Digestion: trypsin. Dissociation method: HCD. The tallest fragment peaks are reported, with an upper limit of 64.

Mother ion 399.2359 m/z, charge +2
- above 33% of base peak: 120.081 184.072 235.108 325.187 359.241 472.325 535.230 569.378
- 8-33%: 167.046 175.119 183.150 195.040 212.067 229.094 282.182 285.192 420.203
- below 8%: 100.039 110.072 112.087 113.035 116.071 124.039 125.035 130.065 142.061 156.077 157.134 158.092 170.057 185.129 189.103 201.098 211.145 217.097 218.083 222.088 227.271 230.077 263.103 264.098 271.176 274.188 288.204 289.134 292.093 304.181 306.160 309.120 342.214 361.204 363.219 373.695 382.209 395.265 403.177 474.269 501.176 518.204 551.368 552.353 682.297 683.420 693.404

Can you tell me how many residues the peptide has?
7 residues long.

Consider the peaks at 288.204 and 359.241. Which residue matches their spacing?
The difference is 71.037, which corresponds to alanine (A), residue mass 71.037.

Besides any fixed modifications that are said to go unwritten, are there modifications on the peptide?
The answer is no.

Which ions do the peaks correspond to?
y5 569.378, int(NPL) 325.187, y3 359.241, y4 472.325, y5++ 285.192, y1 175.119, b2-NH3 212.067, b2 229.094, int(PL-CO) 183.150, int(PLA) 282.182, y2 288.204, int(PL) 211.145, y1-NH3 158.092, a2 201.098, b3-NH3 309.120, y5-NH3 552.353, y6++ 342.214, y2-NH3 271.176, int(LA-CO) 157.134, int(LA) 185.129, int(PLAL) 395.265, y6 683.420, immonium R-NH3 112.087

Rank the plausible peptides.
NNPLALR, probability 99%

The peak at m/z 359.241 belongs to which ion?
m/z 359.241 is labelled y3, which refers to the last 3 residues (ALR), charge 1+.

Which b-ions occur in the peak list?
b2.

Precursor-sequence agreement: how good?
The m/z calculates to 399.2350, so the error is +2.1 ppm.

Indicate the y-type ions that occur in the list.
y1, y2, y3, y4, y5 and y6.